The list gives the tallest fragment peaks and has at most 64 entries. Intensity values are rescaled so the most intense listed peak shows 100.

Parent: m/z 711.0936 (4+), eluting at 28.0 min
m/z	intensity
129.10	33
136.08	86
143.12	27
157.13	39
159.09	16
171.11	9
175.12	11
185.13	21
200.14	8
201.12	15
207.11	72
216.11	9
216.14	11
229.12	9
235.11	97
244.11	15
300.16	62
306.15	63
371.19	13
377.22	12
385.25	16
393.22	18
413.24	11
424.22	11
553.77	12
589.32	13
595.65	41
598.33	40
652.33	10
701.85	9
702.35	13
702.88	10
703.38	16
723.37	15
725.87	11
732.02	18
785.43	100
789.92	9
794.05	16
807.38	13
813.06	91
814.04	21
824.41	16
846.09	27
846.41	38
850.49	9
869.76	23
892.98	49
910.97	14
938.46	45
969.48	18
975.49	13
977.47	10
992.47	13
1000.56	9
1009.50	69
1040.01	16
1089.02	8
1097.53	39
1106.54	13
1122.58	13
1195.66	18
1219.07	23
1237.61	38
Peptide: YAAVGWDEENQKYTGESKPVEWVR, 99%
Formula: C128H185N33O41 | Error: +1.7 ppm | Bond coverage: 14 of 23 | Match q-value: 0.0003 | Protein match: Cytochrome c class I (Celly_1856, F0RCI2) | Protein positions: 324-347 | Species: Cellulophaga lytica | Measured neutral mass: 2840.345 Da | Cleavage: one end was not made by the enzyme | Order taken from the database: Y1-A2, N10-Q11, Y13-E16, S17-K18, P19-V20, E21-V23
Marked peaks:
- y_1, 175.12
- y_4, 589.32
- y_6, 785.43
- y_6(2+), 393.22
- y_8, 1000.56
- y_12(2+), 725.87
- y_13(2+), 789.92
- y_15(2+), 910.97
- y_16(2+), 975.49
- y_17(2+), 1040.01
- y_18(2+), 1097.53
- y_18(3+), 732.02
- y_19(3+), 794.05
- y_20(2+), 1219.07
- y_20(3+), 813.06
- y_22(3+), 869.76
- b_2, 235.11
- b_3, 306.15
- y_18-17(2+), 1089.02
- a_2, 207.11
- int AV-28, 143.12
- int AV, 171.11
- int VE-28, 201.12
- int GW-28, 216.11
- int SK, 216.14
- int VE, 229.12
- int GW, 244.11
- imm(Y), 136.08
- imm(W), 159.09

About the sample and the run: Species listed for the study: Cellulophaga lytica and Pseudosulfitobacter pseudonitzschiae. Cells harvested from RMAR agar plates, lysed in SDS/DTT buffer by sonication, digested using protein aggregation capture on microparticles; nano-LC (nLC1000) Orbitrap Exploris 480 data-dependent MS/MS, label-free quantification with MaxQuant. The sample: material: cells from agar colonies; medium: RMAR agar (1.2% agar). Proteins were cut into peptides with trypsin. Note that the data were acquired on Orbitrap Exploris 480 with HCD fragmentation.